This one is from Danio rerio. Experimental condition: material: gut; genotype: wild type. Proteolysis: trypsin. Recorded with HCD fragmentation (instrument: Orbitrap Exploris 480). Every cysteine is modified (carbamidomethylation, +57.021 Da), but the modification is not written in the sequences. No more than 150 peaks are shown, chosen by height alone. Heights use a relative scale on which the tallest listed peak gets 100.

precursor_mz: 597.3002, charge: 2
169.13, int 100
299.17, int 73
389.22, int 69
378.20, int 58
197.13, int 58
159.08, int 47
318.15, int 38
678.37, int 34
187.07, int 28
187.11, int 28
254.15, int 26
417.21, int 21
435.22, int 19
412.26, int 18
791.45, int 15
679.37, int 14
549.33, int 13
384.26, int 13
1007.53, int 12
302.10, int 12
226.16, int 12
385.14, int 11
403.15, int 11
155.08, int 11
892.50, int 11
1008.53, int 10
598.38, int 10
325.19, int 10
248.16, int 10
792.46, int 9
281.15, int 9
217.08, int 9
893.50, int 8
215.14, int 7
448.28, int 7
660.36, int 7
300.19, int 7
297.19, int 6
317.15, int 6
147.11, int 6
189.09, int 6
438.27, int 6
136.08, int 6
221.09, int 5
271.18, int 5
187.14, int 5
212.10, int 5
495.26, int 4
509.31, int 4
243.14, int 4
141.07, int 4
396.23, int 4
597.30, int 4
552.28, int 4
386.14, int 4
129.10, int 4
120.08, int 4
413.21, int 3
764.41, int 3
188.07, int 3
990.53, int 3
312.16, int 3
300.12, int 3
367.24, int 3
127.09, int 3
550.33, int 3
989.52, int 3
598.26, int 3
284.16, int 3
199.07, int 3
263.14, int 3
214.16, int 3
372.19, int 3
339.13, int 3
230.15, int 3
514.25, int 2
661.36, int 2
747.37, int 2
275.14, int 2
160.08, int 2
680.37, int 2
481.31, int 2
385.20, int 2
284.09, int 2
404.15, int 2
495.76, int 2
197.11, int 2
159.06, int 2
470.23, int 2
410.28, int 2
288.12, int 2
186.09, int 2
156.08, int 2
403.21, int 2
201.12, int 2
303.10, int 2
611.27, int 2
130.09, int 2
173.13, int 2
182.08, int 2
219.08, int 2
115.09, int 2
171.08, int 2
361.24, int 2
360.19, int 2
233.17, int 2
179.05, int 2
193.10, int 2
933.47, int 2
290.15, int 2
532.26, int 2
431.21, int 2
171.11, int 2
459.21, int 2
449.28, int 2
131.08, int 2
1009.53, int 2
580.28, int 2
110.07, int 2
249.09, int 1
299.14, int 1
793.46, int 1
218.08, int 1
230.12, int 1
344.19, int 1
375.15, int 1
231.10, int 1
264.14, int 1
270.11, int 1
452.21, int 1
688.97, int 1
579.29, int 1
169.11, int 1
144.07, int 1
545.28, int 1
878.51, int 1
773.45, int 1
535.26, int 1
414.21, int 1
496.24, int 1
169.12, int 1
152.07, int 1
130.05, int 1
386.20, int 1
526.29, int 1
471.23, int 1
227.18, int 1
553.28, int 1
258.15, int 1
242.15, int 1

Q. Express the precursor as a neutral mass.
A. 1192.586 Da, found by subtracting 1.00728 from the m/z and multiplying the difference by 2.

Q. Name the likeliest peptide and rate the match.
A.
  DADTIETSITK, very strong

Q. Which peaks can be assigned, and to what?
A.
| m/z | ion |
|---|---|
| 147.11 | y1 |
| 248.16 | y2 |
| 361.24 | y3 |
| 448.28 | y4 |
| 549.33 | y5 |
| 678.37 | y6 |
| 791.45 | y7 |
| 396.23 | y7^2 |
| 892.50 | y8 |
| 1007.53 | y9 |
| 187.07 | b2 |
| 302.10 | b3 |
| 403.15 | b4 |
| 129.10 | y1-H2O |
| 130.09 | y1-NH3 |
| 230.15 | y2-H2O |
| 660.36 | y6-H2O |
| 773.45 | y7-H2O |
| 989.52 | y9-H2O |
| 495.26 | y9-H2O^2 |
| 284.09 | b3-H2O |
| 385.14 | b4-H2O |
| 159.08 | a2 |
| 375.15 | a4 |
| 597.30 | precursor^2 |
| 270.11 | internal ADT-H2O |
| 288.12 | internal ADT |
| 431.21 | internal IETS |
| 459.21 | internal DTIE |
| 160.08 | a2 iso1 |
| 188.07 | b2 iso1 |
| 303.10 | b3 iso1 |
| 386.14 | b4-H2O iso1 |
| 404.15 | b4 iso1 |
| 449.28 | y4 iso1 |
| 495.76 | y9-H2O^2 iso1 |
| 550.33 | y5 iso1 |
| 661.36 | y6-H2O iso1 |
| 679.37 | y6 iso1 |
| 792.46 | y7 iso1 |
| 793.46 | y7 iso2 |
| 893.50 | y8 iso1 |
| 990.53 | y9-H2O iso1 |
| 1008.53 | y9 iso1 |
| 1009.53 | y9 iso2 |